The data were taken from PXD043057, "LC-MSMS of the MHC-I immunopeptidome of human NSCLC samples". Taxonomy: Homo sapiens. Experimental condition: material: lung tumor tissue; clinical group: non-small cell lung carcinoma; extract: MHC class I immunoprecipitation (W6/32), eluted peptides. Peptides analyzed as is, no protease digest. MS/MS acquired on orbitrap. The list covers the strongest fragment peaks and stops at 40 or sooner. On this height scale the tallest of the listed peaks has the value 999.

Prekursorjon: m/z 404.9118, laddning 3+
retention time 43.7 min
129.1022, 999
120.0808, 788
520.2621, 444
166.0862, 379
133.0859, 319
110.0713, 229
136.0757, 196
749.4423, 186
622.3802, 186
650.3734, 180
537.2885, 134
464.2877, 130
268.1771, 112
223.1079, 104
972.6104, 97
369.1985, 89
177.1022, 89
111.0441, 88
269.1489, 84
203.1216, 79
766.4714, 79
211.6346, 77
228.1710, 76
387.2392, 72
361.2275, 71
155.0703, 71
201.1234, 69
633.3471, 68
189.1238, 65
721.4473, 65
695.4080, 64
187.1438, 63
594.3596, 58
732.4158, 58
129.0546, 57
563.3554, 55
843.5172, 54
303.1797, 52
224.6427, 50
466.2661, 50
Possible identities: {"KRHDLVKLGF": "99%"}
PTMs: none | Mass error: -0.3 ppm | Matched intensity: 57% | Bond coverage: 6 of 9 | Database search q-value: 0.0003 | Protein match: RNA helicase aquarius (AQR, O60306) | Location: 1045-1054 | Protein's organism: Homo sapiens
Fragment ions: 110.0713 (imm(H)), 120.0808 (imm(F)), 166.0862 (y1), 203.1216 (b3-17^2+), 211.6346 (b3^2+), 223.1079 (y2), 228.1710 (VK internal), 268.1771 (b2-17), 269.1489 (b4^2+), 464.2877 (y4), 520.2621 (b4-17), 537.2885 (b4), 563.3554 (y5), 622.3802 (a5), 633.3471 (b5-17), 650.3734 (b5), 721.4473 (a6), 732.4158 (b6-17), 749.4423 (b6), 972.6104 (b8-18)